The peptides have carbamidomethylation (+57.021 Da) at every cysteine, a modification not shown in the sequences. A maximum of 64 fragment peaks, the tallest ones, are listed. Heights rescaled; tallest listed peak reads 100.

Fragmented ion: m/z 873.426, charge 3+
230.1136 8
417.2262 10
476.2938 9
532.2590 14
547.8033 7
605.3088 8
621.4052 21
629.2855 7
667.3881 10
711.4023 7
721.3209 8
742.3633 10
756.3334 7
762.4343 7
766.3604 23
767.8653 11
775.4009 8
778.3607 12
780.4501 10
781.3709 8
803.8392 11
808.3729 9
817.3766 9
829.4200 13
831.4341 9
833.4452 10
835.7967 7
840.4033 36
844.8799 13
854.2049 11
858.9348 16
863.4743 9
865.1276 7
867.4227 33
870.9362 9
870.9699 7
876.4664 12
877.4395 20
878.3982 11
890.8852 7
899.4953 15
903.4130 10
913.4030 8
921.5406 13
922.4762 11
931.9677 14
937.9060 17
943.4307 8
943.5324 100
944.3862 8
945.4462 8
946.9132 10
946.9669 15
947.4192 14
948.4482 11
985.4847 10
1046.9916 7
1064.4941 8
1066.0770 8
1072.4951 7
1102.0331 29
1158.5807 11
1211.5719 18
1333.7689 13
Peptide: VPSLEDDFGPEAGEYLHTVTLGSGK
Assignment confidence: high, 90%
Runners-up: none close
Mods: none | Calculated monoisotopic mass: 2617.2548 Da | Explained intensity: 17% | Precursor neutral mass: 2617.256 Da
Annotated peaks: 840.4033 is y24+++, 867.4227 is precursor-H2O+++, 1211.5719 is y23++, 899.4953 is y9, 931.9677 is y18++, 903.4130 is b8, 762.4343 is y8, 1046.9916 is y20++, 756.3334 is b7

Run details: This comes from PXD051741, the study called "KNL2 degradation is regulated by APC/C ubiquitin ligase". The sample was obtained from Arabidopsis thaliana. Sample conditions: extract: IgG bead affinity purification, in-gel tryptic digest. Proteolysis: trypsin. The data come from maXis.